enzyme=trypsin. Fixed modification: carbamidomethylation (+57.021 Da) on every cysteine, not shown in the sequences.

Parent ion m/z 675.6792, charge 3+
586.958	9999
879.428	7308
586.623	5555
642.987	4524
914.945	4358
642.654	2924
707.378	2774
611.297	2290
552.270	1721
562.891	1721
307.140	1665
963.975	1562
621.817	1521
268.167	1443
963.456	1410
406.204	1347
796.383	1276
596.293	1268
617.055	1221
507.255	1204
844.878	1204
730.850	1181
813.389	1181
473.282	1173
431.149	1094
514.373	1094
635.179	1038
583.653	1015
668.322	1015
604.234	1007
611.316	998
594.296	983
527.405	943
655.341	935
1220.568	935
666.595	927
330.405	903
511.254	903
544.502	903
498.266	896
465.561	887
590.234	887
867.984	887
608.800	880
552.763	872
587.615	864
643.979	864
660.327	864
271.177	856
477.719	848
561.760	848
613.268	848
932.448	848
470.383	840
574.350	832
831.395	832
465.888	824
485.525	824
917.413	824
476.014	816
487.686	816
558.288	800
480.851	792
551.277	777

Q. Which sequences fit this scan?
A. VPAPSIEDICHVLSTVCK (near certain)

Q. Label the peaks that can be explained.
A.
586.958 y_15+++ iso1
879.428 y_15++
586.623 y_15+++
642.987 y_17+++ iso1
914.945 y_16++
642.654 y_17+++
707.378 y_6
552.270 y_9++
307.140 y_2
268.167 b_3
507.255 y_4
730.850 y_12++
594.296 y_5
608.800 y_10++